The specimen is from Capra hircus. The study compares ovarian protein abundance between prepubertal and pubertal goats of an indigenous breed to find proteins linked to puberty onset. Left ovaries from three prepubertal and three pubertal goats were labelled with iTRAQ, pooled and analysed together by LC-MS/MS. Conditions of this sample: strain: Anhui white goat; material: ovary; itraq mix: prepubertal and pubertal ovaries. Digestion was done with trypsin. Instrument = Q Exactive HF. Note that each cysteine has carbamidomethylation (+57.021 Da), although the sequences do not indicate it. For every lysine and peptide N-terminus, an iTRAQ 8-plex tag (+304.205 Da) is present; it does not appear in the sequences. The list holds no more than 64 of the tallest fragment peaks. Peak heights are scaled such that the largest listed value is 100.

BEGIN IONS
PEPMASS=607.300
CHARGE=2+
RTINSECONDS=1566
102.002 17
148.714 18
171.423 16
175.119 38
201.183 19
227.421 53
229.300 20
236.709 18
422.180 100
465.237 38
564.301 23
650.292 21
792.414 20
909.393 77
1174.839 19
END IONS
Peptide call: CVLDSCR
Probability: 85%
Bond coverage: 4 of 6 | Observed mass: 1212.585 Da | Order taken from the database: L3-D4, S5-C6
Fragment annotation:
  175.119 y1
  422.180 y3
  650.292 y5
  465.237 b1
  564.301 b2
  792.414 b4